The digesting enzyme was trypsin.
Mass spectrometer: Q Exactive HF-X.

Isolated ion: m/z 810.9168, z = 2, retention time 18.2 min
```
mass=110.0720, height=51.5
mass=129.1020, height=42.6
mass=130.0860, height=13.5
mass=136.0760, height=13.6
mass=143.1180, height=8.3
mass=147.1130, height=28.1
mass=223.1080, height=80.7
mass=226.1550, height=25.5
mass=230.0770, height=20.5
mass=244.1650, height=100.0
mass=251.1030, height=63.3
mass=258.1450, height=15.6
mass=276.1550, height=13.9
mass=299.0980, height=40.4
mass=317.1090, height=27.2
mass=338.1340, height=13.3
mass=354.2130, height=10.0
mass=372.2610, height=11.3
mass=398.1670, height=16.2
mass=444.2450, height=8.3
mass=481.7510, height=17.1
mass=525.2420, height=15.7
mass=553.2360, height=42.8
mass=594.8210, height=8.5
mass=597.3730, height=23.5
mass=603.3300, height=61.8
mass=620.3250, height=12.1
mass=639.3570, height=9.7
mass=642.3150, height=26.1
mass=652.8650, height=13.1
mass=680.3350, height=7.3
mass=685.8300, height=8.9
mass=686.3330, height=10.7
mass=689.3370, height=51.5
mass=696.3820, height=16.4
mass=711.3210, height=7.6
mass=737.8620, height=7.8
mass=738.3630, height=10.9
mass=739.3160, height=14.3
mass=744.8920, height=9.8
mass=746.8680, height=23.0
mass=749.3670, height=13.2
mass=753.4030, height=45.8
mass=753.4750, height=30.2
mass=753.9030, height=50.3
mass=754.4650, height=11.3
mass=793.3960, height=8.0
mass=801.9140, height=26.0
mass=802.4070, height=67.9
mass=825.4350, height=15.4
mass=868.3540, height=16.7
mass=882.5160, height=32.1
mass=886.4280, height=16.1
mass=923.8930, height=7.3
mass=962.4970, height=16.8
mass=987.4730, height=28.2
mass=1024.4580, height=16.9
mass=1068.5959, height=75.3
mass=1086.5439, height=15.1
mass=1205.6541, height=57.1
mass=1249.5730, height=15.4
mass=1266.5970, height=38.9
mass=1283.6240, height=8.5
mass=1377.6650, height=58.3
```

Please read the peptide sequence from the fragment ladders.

Precursor m/z 810.9168 at 2+ works out to 1619.819 Da neutral mass.

y series, reading in from the C-terminus, initial value water plus a proton (19.018):
y1 147.1130: +128.0952 = K
y2 244.1650: +97.0520 = P
y3 372.2610: +128.0960 = K
y5 597.3730: +225.1120 = a gap that could be P + Q
y6 753.4750: +156.1020 = R
y7 882.5160: +129.0410 = E
y8 1068.5959: +186.0799 = W
y9 1205.6541: +137.0582 = H
End of the y ladder to MH+: 415.17 = a stretch of undetermined residues

b series (read from the N-terminus; start 1.007, a proton):
b2 230.0770: +229.0697 = a gap that could be D + N
b3 317.1090: +87.0320 = S
b5 553.2360: +236.1270 = a gap that could be H + V
b6 739.3160: +186.0800 = W
b7 868.3540: +129.0380 = E
b8 1024.4580: +156.1040 = R
b10 1249.5730: +225.1150 = a gap that could be P + Q
b11 1377.6650: +128.0920 = K
Final b -> MH+ less water: 225.15 = a gap that could be K + P

The complement of y 1205.6541 lies 99.07 from b 317.1090: V

Together the steps give [gap 229.0697]SVHWER[gap 225.1150]KPK, with each open stretch written as its mass.

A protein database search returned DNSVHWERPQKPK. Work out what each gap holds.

229.0697 Da is DN, whose residues add up to 229.070.
225.1150 Da is PQ, whose residues add up to 225.111.
Calculated mass 1619.817 Da; observed 1619.819 Da.

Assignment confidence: 99%
Marked peaks: {"244.1650": "y2", "1068.5959": "y8", "802.4070": "p-NH3^2", "603.3300": "y9^2", "1377.6650": "b11", "1205.6541": "y9", "110.0720": "imm(H)", "689.3370": "b11^2", "753.9030": "y12^2 iso1", "753.4030": "y12^2", "553.2360": "b5", "129.1020": "y1-H2O", "299.0980": "b3-H2O", "882.5160": "y7", "753.4750": "y6", "147.1130": "y1", "317.1090": "b3", "801.9140": "p-H2O^2", "226.1550": "y2-H2O", "597.3730": "y5", "230.0770": "b2", "1024.4580": "b8", "868.3540": "b7", "696.3820": "y11^2", "398.1670": "b4-H2O", "525.2420": "a5", "1249.5730": "b10", "739.3160": "b6", "130.0860": "y1-NH3", "652.8650": "y10^2", "372.2610": "y3", "738.3630": "b12^2 iso1", "354.2130": "int. PQK", "744.8920": "y12-NH3^2", "594.8210": "y9-NH3^2", "737.8620": "b12^2", "711.3210": "a6", "680.3350": "b11-H2O^2"}